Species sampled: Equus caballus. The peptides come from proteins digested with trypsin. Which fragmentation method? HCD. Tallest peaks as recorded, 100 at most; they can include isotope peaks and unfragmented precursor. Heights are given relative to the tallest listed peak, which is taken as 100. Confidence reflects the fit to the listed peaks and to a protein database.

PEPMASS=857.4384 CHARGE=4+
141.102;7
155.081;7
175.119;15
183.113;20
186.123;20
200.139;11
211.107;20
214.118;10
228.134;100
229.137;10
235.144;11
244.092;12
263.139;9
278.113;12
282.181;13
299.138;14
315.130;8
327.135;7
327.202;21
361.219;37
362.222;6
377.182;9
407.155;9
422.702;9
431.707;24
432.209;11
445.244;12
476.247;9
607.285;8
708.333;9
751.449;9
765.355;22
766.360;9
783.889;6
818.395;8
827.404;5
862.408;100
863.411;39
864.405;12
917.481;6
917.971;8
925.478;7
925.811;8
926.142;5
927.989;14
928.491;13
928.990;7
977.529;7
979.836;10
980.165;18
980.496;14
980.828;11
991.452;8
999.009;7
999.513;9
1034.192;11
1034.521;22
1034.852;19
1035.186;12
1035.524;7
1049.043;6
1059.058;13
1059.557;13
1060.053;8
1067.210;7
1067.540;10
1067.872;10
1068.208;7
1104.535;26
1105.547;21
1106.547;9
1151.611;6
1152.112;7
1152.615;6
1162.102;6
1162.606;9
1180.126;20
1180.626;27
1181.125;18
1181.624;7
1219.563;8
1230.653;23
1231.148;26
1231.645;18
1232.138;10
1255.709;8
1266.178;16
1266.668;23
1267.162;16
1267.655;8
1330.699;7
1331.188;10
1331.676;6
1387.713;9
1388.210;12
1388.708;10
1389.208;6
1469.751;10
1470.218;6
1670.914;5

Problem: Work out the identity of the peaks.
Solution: y1 (175.119) | y3 (361.219) | y4 (476.247) | y5 (607.285) | y6 (708.333) | y7 (765.355) | y8 (862.408) | y8^2 (431.707) | y9 (991.452) | y10 (1104.535) | y11 (1219.563) | y17^2 (927.989) | y18^2 (977.529) | y19^2 (1059.058) | y21^2 (1151.611) | y22^2 (1180.126) | y23^2 (1230.653) | y24^2 (1266.178) | y25^2 (1330.699) | y26^2 (1387.713) | y26^3 (925.478) | y27^3 (979.836) | y28^3 (1034.192) | y29^3 (1067.210) | b2 (228.134) | b3 (327.202) | b21^2 (1162.102) | y8-H2O^2 (422.702) | b2-NH3 (211.107) | a2 (200.139) | PG internal (155.081) | GK internal (186.123) | NV internal (214.118) | VY-CO internal (235.144) | NE internal (244.092) | VY internal (263.139) | YN internal (278.113) | YY-CO internal (299.138) | NEA internal (315.130) | YY internal (327.135) | NVY internal (377.182) | YNE internal (407.155) | b2 13C (229.137) | y3 13C (362.222) | y8^2 13C (432.209) | y7 13C (766.360) | y8 13C (863.411) | y26^3 13C (925.811) | y26^3 13C2 (926.142) | y17^2 13C (928.491) | y17^2 13C2 (928.990) | y27^3 13C (980.165) | y27^3 13C2 (980.496) | y27^3 13C3 (980.828) | y28^3 13C (1034.521) | y28^3 13C2 (1034.852) | y28^3 13C3 (1035.186) | y19^2 13C (1059.557) | y19^2 13C2 (1060.053) | y29^3 13C (1067.540) | y29^3 13C2 (1067.872) | y29^3 13C3 (1068.208) | y10 13C (1105.547) | y10 13C2 (1106.547) | y21^2 13C (1152.112) | y21^2 13C2 (1152.615) | b21^2 13C (1162.606) | y22^2 13C (1180.626) | y22^2 13C2 (1181.125) | y22^2 13C3 (1181.624) | y23^2 13C (1231.148) | y23^2 13C2 (1231.645) | y23^2 13C3 (1232.138) | y26^2 13C (1388.210) | y26^2 13C2 (1388.708) | y26^2 13C3 (1389.208)

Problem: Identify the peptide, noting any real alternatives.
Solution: {"INVYYNEATGGKYVPRAVLVDLEPGTMDSVR": "99%"}

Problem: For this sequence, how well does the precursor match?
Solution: Computed m/z 857.4395, giving -1.3 ppm error.

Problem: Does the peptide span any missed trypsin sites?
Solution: The number of missed sites is 2: after K12 and R16.